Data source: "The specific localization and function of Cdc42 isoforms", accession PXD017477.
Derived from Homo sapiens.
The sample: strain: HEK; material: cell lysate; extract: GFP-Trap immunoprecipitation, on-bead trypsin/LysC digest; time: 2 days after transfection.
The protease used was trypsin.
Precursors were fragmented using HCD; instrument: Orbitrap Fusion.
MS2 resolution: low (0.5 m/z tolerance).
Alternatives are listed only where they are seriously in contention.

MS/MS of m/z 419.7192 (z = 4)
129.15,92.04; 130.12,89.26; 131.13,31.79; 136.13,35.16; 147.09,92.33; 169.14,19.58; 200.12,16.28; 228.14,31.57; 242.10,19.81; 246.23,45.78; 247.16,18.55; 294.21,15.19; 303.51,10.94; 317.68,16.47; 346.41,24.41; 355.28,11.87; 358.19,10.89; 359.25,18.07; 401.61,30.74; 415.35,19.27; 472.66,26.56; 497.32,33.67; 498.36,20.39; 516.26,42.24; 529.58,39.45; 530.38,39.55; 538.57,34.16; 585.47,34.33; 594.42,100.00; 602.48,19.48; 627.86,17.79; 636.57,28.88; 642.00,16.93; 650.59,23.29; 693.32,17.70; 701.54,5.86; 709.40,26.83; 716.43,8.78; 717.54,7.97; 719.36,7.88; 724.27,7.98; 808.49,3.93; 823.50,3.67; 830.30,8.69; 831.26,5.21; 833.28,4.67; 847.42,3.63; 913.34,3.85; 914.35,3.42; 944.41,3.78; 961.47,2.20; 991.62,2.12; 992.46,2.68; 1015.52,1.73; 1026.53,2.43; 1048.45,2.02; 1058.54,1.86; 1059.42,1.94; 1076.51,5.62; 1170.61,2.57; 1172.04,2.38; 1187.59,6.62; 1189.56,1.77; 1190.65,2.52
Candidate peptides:
- LQYFRDHNNEIVK - 99%
Modified residues: none
Chemical formula: C75H114N22O22
Mass error: -0.1 ppm
Intensity explained: 34%
Bond coverage: 8 of 12
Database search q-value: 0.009
Precursor neutral mass: 1674.848 Da
Interpreted peaks:
- y1-H2O, 129.15
- Imm-Y, 136.13
- y1, 147.09
- y2-H2O, 228.14
- b2, 242.10
- y2, 246.23
- y3, 359.25
- precursor-H2O^4+, 415.35
- y5, 602.48
- y10^2+, 636.57
- b10-H2O^2+, 650.59
- y6, 716.43
- b6, 823.50
- b9-H2O, 1170.61